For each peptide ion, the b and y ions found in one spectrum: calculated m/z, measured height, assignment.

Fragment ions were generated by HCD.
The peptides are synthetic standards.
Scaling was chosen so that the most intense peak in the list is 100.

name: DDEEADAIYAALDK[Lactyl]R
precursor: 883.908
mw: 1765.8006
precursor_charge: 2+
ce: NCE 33
peak_mz: [175.12,231.06,360.10,375.24,489.15,490.26,546.81,560.18,603.35,674.38,675.21,745.42,746.25,859.33,908.48,1021.57,1022.39,1092.60,1207.63,1278.67,1407.71]
int: [12,25,22,76,14,15,1,10,11,28,8,35,13,3,100,36,1,31,31,22,4]
ion: ["y1","b2","b3","y2","b4","y3","y9^2+","b5","y4","y5","b6","y6","b7","b8","y7","y8","b9","y9","y10","y11","y12"]

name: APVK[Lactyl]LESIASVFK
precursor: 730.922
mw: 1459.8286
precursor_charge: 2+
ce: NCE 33
peak_mz: [147.11,169.10,268.17,294.18,393.25,399.22,455.77,468.28,480.28,551.32,581.37,597.34,646.88,664.40,695.40,710.41,751.43,797.44,880.48,910.52,981.56,993.56,1193.68,1292.75]
int: [35,67,27,71,10,9,6,49,23,23,15,8,5,12,36,11,33,11,70,11,8,100,79,35]
ion: ["y1","b2","b3","y2","y3","b7^2+","b8^2+","b4","y4","y5","b5","y10^2+","y11^2+","y6","y12^2+","b6","y7","b7","y8","b8","b9","y9","y10","y11"]

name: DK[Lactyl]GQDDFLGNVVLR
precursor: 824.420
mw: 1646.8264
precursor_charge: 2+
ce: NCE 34
peak_mz: [175.12,288.20,316.15,373.17,387.27,486.34,501.23,600.38,616.26,657.40,770.49,878.35,917.56,1032.58,1147.61,1275.67,1332.69]
int: [38,20,48,32,23,11,6,11,4,85,43,2,50,41,65,17,100]
ion: ["y1","y2","b2","b3","y3","y4","b4","y5","b5","y6","y7","b7","y8","y9","y10","y11","y12"]

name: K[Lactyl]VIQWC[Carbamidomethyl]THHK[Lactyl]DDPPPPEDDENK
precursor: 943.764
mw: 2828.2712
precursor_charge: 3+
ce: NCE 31
peak_mz: [147.11,261.16,300.19,390.20,413.28,423.68,472.20,494.75,505.23,520.73,541.33,569.26,727.41,731.87,749.29,846.35,852.87,921.40,1040.45,1051.94,1137.51,1285.07,1367.56,1704.73,1942.84]
int: [18,10,94,8,21,2,18,1,11,15,15,28,5,1,13,17,5,8,37,15,100,3,4,1,2]
ion: ["y1","y2","b2","y3","b3","y7^2+","y8^2+","b7^2+","y4","y9^2+","b4","y10^2+","b5","b10^2+","y6","y7","y14^2+","y15^2+","y9","y17^2+","y10","b20^2+","y12","y14","y16"]

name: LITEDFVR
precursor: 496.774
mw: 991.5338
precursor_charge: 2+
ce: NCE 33
peak_mz: [175.12,227.18,274.19,328.22,421.26,536.28,665.33,766.37,879.46]
int: [21,9,1,1,17,18,14,100,11]
ion: ["y1","b2","y2","b3","y3","y4","y5","y6","y7"]

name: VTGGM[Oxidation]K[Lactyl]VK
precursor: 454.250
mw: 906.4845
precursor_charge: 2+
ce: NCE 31
peak_mz: [147.11,201.12,246.18,258.14,297.17,315.17,325.68,354.19,381.20,404.72,446.30,462.20,593.33,650.35,662.32,707.38,761.39,808.42]
int: [11,39,4,1,1,1,3,5,1,29,6,6,3,12,3,100,1,59]
ion: ["y1","b2","y2","b3","y4^2+","b4","y5^2+","y6^2+","b7^2+","y7^2+","y3","b5","y4","y5","b6","y6","b7","y7"]